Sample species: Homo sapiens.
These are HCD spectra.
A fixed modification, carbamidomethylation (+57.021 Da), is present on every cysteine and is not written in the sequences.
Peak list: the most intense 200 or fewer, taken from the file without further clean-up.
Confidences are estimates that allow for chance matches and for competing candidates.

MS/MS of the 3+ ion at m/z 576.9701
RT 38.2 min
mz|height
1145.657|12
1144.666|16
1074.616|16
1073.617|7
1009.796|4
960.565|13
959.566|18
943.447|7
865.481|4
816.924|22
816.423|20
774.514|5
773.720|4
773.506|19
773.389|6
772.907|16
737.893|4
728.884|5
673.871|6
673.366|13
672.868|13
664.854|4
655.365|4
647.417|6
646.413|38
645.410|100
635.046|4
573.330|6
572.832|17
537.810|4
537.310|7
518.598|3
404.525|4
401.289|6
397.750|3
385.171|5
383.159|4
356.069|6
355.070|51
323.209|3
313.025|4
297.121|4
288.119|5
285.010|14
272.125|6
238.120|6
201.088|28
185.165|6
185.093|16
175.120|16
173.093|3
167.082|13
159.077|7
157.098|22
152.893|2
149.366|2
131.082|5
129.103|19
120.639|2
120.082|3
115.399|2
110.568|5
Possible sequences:
#1 PSAEAEANGEKPFLLR 99%
Modifications: none
Elemental formula: C76H121N21O25
Calculated monoisotopic mass: 1727.8842 Da
Precursor mass error: +2.4 ppm
Share of listed intensity explained: 71%
Source protein: GDP-fucose transporter 1 (SLC35C1, Q96A29)
Species: Homo sapiens
Neutral mass: 1727.888 Da
Peak assignments: 120.082 F immonium, 131.082 SA-CO internal, 157.098 a2, 159.077 SA internal, 167.082 b2-H2O, 173.093 AE-CO internal, 175.120 y1, 185.093 b2, 201.088 AE internal, 238.120 b3-H2O, 272.125 AEA internal, 288.119 SAE internal, 323.209 y5(2+), 385.171 b4, 401.289 y3, 537.310 y9(2+), 537.810 y9(2+)+i, 572.832 y10(2+), 573.330 y10(2+)+i, 645.410 y5, 646.413 y5+i, 647.417 y5+2i, 672.868 y12(2+), 673.366 y12(2+)+i, 673.871 y12(2+)+2i, 728.884 y13-NH3(2+), 772.907 y14(2+), 773.506 y6, 774.514 y6+i, 816.423 y15(2+), 816.924 y15(2+)+i, 959.566 y8, 960.565 y8+i, 1073.617 y9, 1144.666 y10